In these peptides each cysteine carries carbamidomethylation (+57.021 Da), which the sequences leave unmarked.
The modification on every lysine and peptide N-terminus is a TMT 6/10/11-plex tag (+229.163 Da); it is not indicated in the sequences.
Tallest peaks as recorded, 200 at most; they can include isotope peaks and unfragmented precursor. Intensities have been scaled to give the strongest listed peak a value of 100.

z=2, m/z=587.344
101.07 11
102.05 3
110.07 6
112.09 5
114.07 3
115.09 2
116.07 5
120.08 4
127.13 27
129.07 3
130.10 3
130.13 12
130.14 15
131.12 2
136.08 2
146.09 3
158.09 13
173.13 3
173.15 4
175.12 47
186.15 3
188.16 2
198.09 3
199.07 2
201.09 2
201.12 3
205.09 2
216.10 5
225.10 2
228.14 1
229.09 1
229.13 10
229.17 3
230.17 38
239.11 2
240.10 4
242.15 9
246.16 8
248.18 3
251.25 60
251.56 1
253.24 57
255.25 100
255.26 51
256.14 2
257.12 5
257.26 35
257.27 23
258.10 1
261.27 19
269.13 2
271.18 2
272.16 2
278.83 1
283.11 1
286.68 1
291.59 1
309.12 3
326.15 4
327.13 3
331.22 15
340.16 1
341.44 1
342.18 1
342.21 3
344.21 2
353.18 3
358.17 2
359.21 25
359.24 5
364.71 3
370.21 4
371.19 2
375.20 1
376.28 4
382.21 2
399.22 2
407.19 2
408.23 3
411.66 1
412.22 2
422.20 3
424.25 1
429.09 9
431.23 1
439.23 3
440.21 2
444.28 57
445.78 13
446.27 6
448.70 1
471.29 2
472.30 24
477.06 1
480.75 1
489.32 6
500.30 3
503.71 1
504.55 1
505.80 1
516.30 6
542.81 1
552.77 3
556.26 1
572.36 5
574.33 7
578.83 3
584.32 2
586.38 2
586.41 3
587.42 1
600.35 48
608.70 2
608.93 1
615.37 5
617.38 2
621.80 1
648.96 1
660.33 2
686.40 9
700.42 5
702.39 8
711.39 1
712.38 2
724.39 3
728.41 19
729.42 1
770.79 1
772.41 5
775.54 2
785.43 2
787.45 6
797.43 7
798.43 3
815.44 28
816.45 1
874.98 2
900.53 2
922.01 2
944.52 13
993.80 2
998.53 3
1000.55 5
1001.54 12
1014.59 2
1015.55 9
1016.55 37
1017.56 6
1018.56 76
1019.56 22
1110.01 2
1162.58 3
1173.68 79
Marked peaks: immonium Q at 101.07 | immonium E at 102.05 | immonium R-NH3 at 112.09 | reporter ion at 127.13 | reporter ion at 130.13 | reporter ion at 130.14 | y1-NH3 at 158.09 | y1 at 175.12 | y2-NH3 at 229.13 | intact tag at 230.17 | y2 at 246.16 | int SIA at 272.16 | a1 at 331.22 | y3-NH3 at 342.21 | b1 at 359.21 | y3 at 359.24 | int LQQ at 370.21 | y4 at 446.27 | b2 at 472.30 | a3 at 572.36 | y5 at 574.33 | prec-NH3^2+ at 578.83 | b3 at 600.35 | a4 at 700.42 | y6 at 702.39 | b4-NH3 at 711.39 | b4 at 728.41 | b4 isotope at 729.42 | a5 at 787.45 | b5-H2O at 797.43 | b5-NH3 at 798.43 | b5 at 815.44 | b5 isotope at 816.45 | prec at 1173.68
Interpretation: ELQQSIAR [0.99]
PTMs: only the fixed ones | Explained intensity: 37% | Cleavages seen: 7 of 7 | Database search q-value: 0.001 | Taxon: Cyprinodon variegatus | Observed mass: 1172.673 Da | Residues whose order the peaks leave open: none

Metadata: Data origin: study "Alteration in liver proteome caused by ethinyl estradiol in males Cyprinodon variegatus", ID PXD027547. The sample derives from Cyprinodon variegatus. Experimental condition: run type: fraction series; material: liver; sex: male; TMT mix: 5 ethinyl estradiol 100 ng/L pools and 5 solvent control (DMSO) pools; time: 7 days exposure. The proteins underwent trypsin digestion. The instrument used was LTQ Orbitrap Elite.